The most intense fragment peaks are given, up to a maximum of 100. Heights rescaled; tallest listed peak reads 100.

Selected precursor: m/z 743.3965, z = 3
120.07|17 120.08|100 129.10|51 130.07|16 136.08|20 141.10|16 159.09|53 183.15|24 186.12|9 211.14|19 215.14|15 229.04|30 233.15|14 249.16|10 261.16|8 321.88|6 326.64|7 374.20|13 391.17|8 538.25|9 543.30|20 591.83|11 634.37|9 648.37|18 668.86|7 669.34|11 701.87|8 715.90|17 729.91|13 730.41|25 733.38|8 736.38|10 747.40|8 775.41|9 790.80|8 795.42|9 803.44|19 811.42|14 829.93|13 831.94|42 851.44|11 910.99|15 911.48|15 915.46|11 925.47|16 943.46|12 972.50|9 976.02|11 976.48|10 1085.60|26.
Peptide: KPGLEK(cam)DFLPLYFGWFLT
Est. probability: 25%
Not ruled out: KPGLEKD(cam)FLPLYFGWFLT (confidence 25%); KPGLE(cam)KDFLPLYFGWFLT (confidence 20%); (cam)-KPGLEKDFLPLYFGWFLT (confidence 5%)
What each peak is for the leading candidate: 120.07 y1 | 120.08 F immonium | 136.08 Y immonium | 159.09 W immonium | 183.15 int. LP-CO | 211.14 int. LP | 215.14 y2-H2O | 233.15 y2 | 261.16 int. FL | 374.20 int. PLY | 391.17 int. FGW | 543.30 b9^2 | 591.83 b10^2 | 648.37 b11^2 | 729.91 b12^2 | 803.44 b13^2 | 831.94 b14^2 | 972.50 b8 | 1085.60 b9

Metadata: Species: Homo sapiens. Proteolytic enzyme: Lys-N. MS2 spectra: HCD, acquired on Orbitrap Eclipse.